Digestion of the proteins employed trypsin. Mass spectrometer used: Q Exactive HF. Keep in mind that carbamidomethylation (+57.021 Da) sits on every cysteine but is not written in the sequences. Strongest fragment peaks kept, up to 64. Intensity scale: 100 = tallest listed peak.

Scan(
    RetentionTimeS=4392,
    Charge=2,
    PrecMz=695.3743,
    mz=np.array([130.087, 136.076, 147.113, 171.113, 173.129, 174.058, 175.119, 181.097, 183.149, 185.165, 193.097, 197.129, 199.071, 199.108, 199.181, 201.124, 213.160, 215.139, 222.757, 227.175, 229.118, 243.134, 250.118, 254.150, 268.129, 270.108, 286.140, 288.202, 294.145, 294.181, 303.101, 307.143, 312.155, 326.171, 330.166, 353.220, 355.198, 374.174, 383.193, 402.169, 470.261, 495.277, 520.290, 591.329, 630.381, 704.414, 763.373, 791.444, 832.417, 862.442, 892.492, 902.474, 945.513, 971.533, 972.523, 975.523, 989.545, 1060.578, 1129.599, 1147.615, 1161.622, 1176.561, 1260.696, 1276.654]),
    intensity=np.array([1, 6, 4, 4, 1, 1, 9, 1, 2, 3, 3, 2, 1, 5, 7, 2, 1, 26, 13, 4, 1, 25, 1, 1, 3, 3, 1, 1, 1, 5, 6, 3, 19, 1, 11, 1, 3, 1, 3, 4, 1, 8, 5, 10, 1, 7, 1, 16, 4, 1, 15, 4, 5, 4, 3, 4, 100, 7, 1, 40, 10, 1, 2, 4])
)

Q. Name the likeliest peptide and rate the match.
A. LESAPTSLAMTLR (firm)

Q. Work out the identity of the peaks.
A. internal PT-CO 171.113, internal SL-CO 173.129, y(1) 175.119, internal PT-H2O 181.097, internal PT 199.108, internal SL 201.124, a(2) 215.139, b(2) 243.134, internal PTS-H2O 268.129, internal PTS 286.140, y(2) 288.202, b(3)-H2O 312.155, b(3) 330.166, b(4)-H2O 383.193, internal PTSLA 470.261, y(9)²⁺ 495.277, y(4) 520.290, y(5) 591.329, y(6) 704.414, y(7) 791.444, y(8) 892.492, y(9)-H2O 971.533, y(9)-NH3 972.523, y(9) 989.545, y(10) 1060.578, y(11)-H2O 1129.599, y(11) 1147.615, y(12) 1276.654

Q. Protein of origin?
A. Enhancer of mRNA-decapping protein 4 (KK1_020480, A0A151UAA8), residues 995 to 1007.

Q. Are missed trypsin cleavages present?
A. None.

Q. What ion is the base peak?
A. The m/z 989.545 peak is y(9), meaning the last 9 residues (PTSLAMTLR), charge 1+.